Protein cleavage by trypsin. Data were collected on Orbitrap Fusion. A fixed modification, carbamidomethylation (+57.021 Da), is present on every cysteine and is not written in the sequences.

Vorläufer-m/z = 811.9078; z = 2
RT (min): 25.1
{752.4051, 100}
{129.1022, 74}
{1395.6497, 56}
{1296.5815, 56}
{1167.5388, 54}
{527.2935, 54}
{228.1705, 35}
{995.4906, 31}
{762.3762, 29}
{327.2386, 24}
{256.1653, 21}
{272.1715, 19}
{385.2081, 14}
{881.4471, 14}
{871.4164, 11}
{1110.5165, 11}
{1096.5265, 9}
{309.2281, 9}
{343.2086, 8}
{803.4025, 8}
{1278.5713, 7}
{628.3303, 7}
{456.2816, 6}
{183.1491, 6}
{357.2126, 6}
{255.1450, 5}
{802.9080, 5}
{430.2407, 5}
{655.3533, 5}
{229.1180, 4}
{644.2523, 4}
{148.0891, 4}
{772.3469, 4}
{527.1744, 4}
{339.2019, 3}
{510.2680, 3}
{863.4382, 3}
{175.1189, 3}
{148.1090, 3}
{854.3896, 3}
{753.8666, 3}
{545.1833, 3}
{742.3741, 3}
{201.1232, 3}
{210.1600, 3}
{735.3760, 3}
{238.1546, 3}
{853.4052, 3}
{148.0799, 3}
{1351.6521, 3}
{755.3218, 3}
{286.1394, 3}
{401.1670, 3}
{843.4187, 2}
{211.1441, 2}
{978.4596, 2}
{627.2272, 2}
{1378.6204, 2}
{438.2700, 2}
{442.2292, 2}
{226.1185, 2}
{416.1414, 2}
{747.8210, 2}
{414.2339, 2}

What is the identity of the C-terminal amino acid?
Arginine, i.e. R.

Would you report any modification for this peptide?
Nope.

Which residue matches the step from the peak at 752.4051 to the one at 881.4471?
Measured gap 129.0420 versus residue mass 129.0426: a match to glutamate (E).

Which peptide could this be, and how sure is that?
VKVEGDNEPQPSAPR, 99%

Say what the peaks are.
{"y1": 175.1189, "int(VE-CO)": 201.1232, "b2-H2O": 210.1600, "b2-NH3": 211.1441, "int(PQ)": 226.1185, "b2": 228.1705, "int(VE)": 229.1180, "y2-NH3": 255.1450, "y2": 272.1715, "int(VEG)": 286.1394, "b3-H2O": 309.2281, "b3": 327.2386, "int(KVE-H2O)": 339.2019, "y3": 343.2086, "int(KVE)": 357.2126, "int(VEGD)": 401.1670, "int(KVEG)": 414.2339, "int(EGDN)": 416.1414, "y4": 430.2407, "b4-H2O": 438.2700, "b4": 456.2816, "y5-NH3": 510.2680, "y5": 527.2935, "b6": 628.3303, "y6": 655.3533, "y7-NH3": 735.3760, "b7": 742.3741, "y7": 752.4051, "y14-NH3++": 753.8666, "y14++": 762.3762, "prec-H2O++": 802.9080, "prec-NH3++": 803.4025, "a8": 843.4187, "b8-H2O": 853.4052, "b8-NH3": 854.3896, "y8-H2O": 863.4382, "b8": 871.4164, "y8": 881.4471, "y9-NH3": 978.4596, "y9": 995.4906, "b10": 1096.5265, "y10": 1110.5165, "y11": 1167.5388, "y12-H2O": 1278.5713, "y12": 1296.5815, "b13": 1351.6521, "y13-NH3": 1378.6204, "y13": 1395.6497}

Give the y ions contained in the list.
y1, y2, y3, y4, y5, y6, y7, y8, y9, y10, y11, y12, y13 and y14.

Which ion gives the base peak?
That peak, m/z 752.4051, is y7: the last 7 residues (PQPSAPR), charge 1+.

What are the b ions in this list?
b2, b3, b4, b6, b7, b8, b10 and b13.

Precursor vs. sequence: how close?
m/z calculated: 811.9103. Resulting error: -3.0 ppm.